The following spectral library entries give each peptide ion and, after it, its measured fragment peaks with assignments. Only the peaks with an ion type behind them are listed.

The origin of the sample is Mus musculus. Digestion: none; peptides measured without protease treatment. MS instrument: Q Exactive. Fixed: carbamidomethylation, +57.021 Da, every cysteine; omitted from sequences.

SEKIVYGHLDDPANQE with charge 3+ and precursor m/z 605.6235
<pre>
m=102.056 i=1406 [immonium E]
m=110.072 i=1929 [immonium H]
m=130.050 i=1061 [y1-H2O+]
m=136.076 i=4275 [immonium Y]
m=148.060 i=1466 [y1+]
m=189.087 i=591 [a2+]
m=217.082 i=597 [b2+]
m=258.109 i=1337 [y2-H2O+]
m=259.092 i=1427 [y2-NH3+]
m=423.197 i=655 [int GHLD]
m=458.262 i=1134 [b4+]
m=1142.595 i=605 [b10+]
m=1239.600 i=1087 [b11-H2O+]
m=1257.610 i=10000 [b11+]
m=1354.676 i=2202 [b12+]
m=1425.701 i=2316 [b13+]
m=1539.749 i=843 [b14+]
</pre>
Reliability: very strong, 99%

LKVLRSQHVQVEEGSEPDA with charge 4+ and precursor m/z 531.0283
<pre>
m=102.055 i=6021 [immonium E]
m=110.072 i=1947 [immonium H]
m=185.092 i=1505 [int PD-CO]
m=199.071 i=1753 [int SE-H2O]
m=205.082 i=1057 [y2+]
m=213.087 i=7349 [int PD]
m=217.082 i=665 [int SE]
m=284.124 i=950 [y3-H2O+]
m=302.135 i=6753 [y3+]
m=962.589 i=2168 [b8+]
m=1033.668 i=1965 [a9+]
m=1061.659 i=1688 [b9+]
m=1161.728 i=776 [a10+]
m=1189.708 i=10000 [b10+]
m=1288.784 i=6084 [b11+]
m=1389.840 i=1035 [a12+]
m=1400.800 i=696 [b12-NH3+]
m=1417.825 i=7734 [b12+]
m=1546.865 i=4175 [b13+]
m=1585.874 i=1024 [b14-H2O+]
m=1603.886 i=6411 [b14+]
m=1672.910 i=8931 [b15-H2O+]
m=1690.921 i=3267 [b15+]
m=1801.948 i=1746 [b16-H2O+]
m=1819.965 i=1017 [b16+]
</pre>
Reliability: very strong, 98%

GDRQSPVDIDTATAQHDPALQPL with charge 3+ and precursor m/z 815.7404
<pre>
m=110.071 i=1399 [immonium H]
m=132.101 i=529 [y1+]
m=169.096 i=468 [int PA]
m=229.154 i=10000 [y2+]
m=339.201 i=665 [y3-H2O+]
m=855.390 i=1683 [b8+]
m=968.479 i=654 [b9+]
m=988.456 i=522 [b19++]
m=1083.507 i=1153 [b10+]
m=1555.727 i=773 [b15+]
m=1692.783 i=480 [b16+]
m=1789.803 i=952 [b17-H2O+]
m=1807.831 i=5674 [b17+]
m=1904.854 i=1063 [b18+]
m=1957.886 i=670 [b19-H2O+]
m=1975.904 i=3884 [b19+]
m=2088.987 i=2661 [b20+]
m=2217.047 i=5469 [b21+]
</pre>
Reliability: very strong, 99%